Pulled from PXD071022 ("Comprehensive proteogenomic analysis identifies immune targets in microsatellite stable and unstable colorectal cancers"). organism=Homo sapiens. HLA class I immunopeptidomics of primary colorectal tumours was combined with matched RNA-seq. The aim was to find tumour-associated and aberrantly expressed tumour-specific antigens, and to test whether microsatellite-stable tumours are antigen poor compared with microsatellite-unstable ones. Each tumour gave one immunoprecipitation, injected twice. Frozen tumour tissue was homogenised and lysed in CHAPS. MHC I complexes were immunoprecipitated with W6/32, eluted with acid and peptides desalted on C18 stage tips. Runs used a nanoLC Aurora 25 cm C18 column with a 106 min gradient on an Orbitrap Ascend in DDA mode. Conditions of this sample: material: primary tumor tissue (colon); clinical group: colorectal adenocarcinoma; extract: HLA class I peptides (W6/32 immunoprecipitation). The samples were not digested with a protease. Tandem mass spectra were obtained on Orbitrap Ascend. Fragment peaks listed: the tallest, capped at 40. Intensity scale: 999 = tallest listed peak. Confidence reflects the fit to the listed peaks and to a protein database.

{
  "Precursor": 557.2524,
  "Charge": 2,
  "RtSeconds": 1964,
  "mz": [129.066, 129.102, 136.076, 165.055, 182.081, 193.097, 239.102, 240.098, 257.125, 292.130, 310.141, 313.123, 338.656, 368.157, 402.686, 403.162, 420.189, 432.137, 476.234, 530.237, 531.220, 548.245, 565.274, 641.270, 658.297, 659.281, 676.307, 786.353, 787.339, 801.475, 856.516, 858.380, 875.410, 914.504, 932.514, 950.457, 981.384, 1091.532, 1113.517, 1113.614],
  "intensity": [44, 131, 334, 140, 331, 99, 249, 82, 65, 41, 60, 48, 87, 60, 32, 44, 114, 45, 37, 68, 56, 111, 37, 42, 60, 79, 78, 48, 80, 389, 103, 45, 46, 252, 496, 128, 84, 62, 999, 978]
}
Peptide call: QQYQQQAGY, firm
Mods: none; Molecular formula: C48H68N14O17; Precursor error: +1.4 ppm; Matched intensity: 32%; Backbone bonds with an ion: 7 of 8; Source protein: Protein TFG (TFG, Q92734); Position in protein: 245-253; Taxon: Homo sapiens; Observed mass: 1112.490 Da; Order not fixed by the main ion series: none
Fragment matches: immonium Y at 136.076, y1 at 182.081, y2 at 239.102, b2-NH3 at 240.098, b2 at 257.125, y3-H2O at 292.130, y3 at 310.141, b3-NH3 at 403.162, b3 at 420.189, b4-H2O at 530.237, b4-NH3 at 531.220, b4 at 548.245, b5-H2O at 658.297, b5-NH3 at 659.281, b5 at 676.307, b6-H2O at 786.353, b6-NH3 at 787.339, b7-NH3 at 858.380, b7 at 875.410